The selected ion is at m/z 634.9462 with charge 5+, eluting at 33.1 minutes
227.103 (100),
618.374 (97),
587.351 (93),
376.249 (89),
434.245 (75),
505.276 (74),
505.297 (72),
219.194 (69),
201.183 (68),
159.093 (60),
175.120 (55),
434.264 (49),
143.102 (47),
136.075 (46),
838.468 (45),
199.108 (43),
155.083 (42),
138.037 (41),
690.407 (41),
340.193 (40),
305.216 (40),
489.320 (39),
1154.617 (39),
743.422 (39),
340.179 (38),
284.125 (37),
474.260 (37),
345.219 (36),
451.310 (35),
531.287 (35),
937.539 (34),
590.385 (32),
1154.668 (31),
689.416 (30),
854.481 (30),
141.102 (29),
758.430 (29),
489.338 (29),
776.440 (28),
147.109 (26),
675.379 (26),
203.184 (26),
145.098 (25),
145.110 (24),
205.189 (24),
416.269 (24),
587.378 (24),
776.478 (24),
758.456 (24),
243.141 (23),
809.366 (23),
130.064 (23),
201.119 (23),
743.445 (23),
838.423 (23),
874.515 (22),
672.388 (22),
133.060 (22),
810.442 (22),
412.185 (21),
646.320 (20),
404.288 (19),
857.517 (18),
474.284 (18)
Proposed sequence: (+304.21)-EALASVEQK(+304.21)PEIIPGEQGVIEVAR [90%]
Modified residues: an iTRAQ 8-plex tag on the N-terminus and an iTRAQ 8-plex tag on K9
Monoisotopic mass: 3169.7808 Da
Error: -27.1 ppm
Intensity explained: 34%
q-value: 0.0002
From protein: 1-deoxy-D-xylulose-5-phosphate reductoisomerase (Ahy_A01g001970, A0A445EQ23)
Location: 142-165
Organism: Arachis hypogaea
Peak labels: y1 = 175.120, int. PGE = 284.125, cleaved tag = 305.216, y3 = 345.219, int. PGEQ = 412.185, b1 = 434.264, y4 = 474.260, b2 = 505.297, y5 = 587.351, a3 = 590.385, b3 = 618.374, int. EQK(+304.21)-H2O = 672.388, b4 = 689.416, int. EQK(+304.21) = 690.407, y7 = 743.445, b5-H2O = 758.430, b5 = 776.440, y8-NH3 = 854.481, b6-H2O = 857.517, y11 = 1154.617

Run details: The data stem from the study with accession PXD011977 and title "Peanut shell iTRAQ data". This sample is of Arachis hypogaea origin. Recorded for this sample: run type: fraction series; material: shell; extract: high-pH reversed-phase peptide fraction; itraq channels: mixed treatment conditions. Proteins were cut into peptides with trypsin. Mass spectrometer used: TripleTOF 5600.